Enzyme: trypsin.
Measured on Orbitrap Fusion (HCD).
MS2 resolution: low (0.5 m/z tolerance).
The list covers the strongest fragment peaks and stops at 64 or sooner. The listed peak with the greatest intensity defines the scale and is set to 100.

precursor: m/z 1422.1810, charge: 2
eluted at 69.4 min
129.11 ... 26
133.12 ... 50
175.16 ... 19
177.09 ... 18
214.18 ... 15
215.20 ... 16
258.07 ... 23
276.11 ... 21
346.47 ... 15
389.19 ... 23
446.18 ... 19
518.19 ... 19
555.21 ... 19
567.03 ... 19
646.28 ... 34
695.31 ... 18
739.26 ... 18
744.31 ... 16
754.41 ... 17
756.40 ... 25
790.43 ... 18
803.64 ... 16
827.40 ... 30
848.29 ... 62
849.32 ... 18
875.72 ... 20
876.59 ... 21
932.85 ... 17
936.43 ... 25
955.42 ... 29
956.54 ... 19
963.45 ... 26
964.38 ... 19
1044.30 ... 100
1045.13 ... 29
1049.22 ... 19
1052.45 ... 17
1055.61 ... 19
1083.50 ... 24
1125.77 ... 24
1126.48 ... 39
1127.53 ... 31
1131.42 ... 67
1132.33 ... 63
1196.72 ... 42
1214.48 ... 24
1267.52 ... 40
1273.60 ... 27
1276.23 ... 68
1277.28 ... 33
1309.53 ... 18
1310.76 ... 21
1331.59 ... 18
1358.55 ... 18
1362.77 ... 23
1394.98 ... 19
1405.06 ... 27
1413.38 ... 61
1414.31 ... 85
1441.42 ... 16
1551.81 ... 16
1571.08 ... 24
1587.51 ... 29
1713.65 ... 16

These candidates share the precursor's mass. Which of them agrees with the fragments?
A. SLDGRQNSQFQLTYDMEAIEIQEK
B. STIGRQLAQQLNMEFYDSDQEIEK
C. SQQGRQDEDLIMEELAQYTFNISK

(B)
Matches (b and y ions) = 2 for A, 17 for B and 1 for C.

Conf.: very high, 99%
Peaks accounted for: 129.11 is y(1)-H2O+; 258.07 is y(2)-H2O+; 276.11 is y(2)+; 389.19 is y(3)+; 518.19 is y(4)+; 646.28 is y(5)+; 739.26 is b(7)-NH3+; 744.31 is y(6)-NH3+; 756.40 is b(7)+; 827.40 is b(8)+; 848.29 is y(7)+; 849.32 is y(7)+ isotope; 955.42 is b(9)+; 956.54 is b(9)+ isotope; 963.45 is y(8)+; 964.38 is y(8)+ isotope; 1044.30 is y(17)++; 1055.61 is a(10)+; 1083.50 is b(10)+; 1126.48 is y(9)+; 1127.53 is y(9)+ isotope; 1196.72 is b(11)+; 1273.60 is y(10)+; 1310.76 is b(12)+; 1413.38 is p-H2O++